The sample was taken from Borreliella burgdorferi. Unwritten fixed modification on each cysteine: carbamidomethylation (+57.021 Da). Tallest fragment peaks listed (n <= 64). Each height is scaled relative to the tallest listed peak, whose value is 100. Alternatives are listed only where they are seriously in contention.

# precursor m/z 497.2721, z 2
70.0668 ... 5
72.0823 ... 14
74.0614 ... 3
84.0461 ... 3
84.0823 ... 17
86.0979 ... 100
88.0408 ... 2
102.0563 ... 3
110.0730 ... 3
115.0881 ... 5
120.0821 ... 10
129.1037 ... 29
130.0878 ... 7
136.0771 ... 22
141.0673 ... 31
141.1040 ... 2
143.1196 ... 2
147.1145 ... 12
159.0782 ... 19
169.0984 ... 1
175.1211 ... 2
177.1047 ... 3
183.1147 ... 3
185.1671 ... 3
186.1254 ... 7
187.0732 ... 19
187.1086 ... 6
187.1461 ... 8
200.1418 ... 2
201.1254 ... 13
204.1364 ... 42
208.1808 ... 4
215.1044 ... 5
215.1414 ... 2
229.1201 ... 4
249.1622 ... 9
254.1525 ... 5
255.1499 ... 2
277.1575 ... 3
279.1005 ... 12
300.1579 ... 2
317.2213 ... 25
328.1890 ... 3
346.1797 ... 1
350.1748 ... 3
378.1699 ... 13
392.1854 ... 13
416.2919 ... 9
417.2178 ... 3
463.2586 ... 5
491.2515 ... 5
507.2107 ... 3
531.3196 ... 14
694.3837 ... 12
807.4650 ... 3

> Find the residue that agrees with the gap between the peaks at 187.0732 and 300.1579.
The gap amounts to 113.0847; the matching residue is leucine or isoleucine (L/I) at residue mass 113.0841.

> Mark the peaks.
147.1145 y1 +K, 204.1364 y2 +G, 416.2919 y4 +IV, 531.3196 y5 +D, 694.3837 y6 +Y, 807.4650 y7 +I, 187.0732 b2 +N(deam)A, 300.1579 b3 +I, 129.1037 y1-H2O, 130.0878 y1-NH3, 186.1254 y2-H2O, 187.1086 y2-NH3, 88.0408 a1, 159.0782 a2, 201.1254 int. DI-CO, 229.1201 int. DI, 249.1622 int. IY-CO, 277.1575 int. IY, 279.1005 int. YD, 328.1890 int. DIV, 392.1854 int. IYD, 491.2515 int. YDIV, 72.0823 immonium V, 84.0823 immonium K-NH3, 86.0979 immonium L/I, 136.0771 immonium Y

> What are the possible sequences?
N(deam)AIYDIVGK
Match confidence: 99%

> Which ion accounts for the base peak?
m/z 86.0979 corresponds to immonium L/I, i.e. the immonium ion of leucine or isoleucine.